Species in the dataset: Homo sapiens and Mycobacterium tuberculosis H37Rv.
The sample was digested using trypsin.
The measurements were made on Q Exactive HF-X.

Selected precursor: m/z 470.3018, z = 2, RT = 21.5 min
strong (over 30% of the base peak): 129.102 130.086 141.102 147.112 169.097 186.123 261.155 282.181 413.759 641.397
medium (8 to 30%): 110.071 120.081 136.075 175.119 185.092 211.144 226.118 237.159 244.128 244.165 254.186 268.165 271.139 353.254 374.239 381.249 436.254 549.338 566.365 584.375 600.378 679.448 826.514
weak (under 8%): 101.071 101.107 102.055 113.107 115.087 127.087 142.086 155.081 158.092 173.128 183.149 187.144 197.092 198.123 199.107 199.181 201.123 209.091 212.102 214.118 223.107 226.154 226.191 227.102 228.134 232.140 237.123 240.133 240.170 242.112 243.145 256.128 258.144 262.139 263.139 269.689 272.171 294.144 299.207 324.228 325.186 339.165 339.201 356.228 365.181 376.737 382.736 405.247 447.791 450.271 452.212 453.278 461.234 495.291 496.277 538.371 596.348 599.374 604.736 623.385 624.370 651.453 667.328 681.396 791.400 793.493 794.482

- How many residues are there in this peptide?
  A total of 8 residues.

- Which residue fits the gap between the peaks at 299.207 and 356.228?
  The two peaks differ by 57.021; this matches glycine (G), residue mass 57.021.

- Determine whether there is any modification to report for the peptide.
  Yes. Modification list: carbamidomethylation on K2.

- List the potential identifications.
  LK(+57.02)GPLLNK (fairly confident)

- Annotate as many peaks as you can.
  147.112 (y1+), 261.155 (y2+), 374.239 (y3+), 244.165 (y4++), 584.375 (y5+), 641.397 (y6+), 826.514 (y7+), 413.759 (y7++), 299.207 (b2+), 356.228 (b3+), 453.278 (b4+), 566.365 (b5+), 679.448 (b6+), 793.493 (b7+), 129.102 (y1-H2O+), 130.086 (y1-NH3+), 243.145 (y2-H2O+), 244.128 (y2-NH3+), 624.370 (y6-NH3+), 405.247 (y7-NH3++), 282.181 (b2-NH3+), 339.201 (b3-NH3+), 436.254 (b4-NH3+), 549.338 (b5-NH3+), 538.371 (a5+), 651.453 (a6+), 268.165 (int(GPL)), 324.228 (int(PLL)), 381.249 (int(GPLL)), 101.107 (immonium K)

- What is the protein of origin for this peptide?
  Complement C3 (C3, P01024, Homo sapiens), residues 1202 to 1209.